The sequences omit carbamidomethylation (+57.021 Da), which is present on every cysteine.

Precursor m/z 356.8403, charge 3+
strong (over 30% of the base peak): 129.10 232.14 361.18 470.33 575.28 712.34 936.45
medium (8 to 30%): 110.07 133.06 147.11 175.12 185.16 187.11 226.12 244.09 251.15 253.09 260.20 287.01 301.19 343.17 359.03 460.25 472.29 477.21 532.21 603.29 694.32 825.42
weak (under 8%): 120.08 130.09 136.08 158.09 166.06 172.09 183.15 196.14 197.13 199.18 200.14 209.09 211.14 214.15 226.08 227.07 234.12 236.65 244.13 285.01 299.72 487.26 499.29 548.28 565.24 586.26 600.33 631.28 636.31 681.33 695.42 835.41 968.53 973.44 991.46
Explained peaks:
y1 175.12
y2 232.14
y3 361.18
y4 460.25
y5 575.28
y6 712.34
y7 825.42
b2 244.09
y1-NH3 158.09
y3-H2O 343.17
y3-H2O(2+) 172.09
y6-H2O 694.32
y8-NH3 936.45
b2-H2O 226.08
b2-NH3 227.07
b4-NH3 477.21
int. IH 251.15
int. HD 253.09
H immonium 110.07
ID: DQIHDVEGR [very high]
Modifications: none; Formula: C43H69N15O17; Monoisotopic mass: 1067.4996 Da; Share of listed intensity explained: 52%; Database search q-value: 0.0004; Precursor neutral mass: 1067.499 Da; Residues whose order the peaks leave open: D1-Q2

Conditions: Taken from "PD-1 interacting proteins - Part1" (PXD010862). The sample under study is from Mus musculus. The study identifies proteins interacting with the coinhibitory receptor PD-1 in primary mouse CD4+ effector T cells by affinity purification of endogenously Twin-Strep-tagged PD-1 followed by mass spectrometry. Cells from PD-1-OST knock-in mice and from wild-type control mice were left unstimulated or treated with pervanadate for 2, 5 or 15 min, in three independent biological replicates. Sample details: material: CD4+ effector T cells; extract: Strep-Tactin affinity purification of PD-1 complexes. The digesting enzyme was trypsin. Spectra were acquired on Orbitrap Fusion Lumos. Where isotope peaks gave a fragment's charge, it was converted to its singly charged m/z.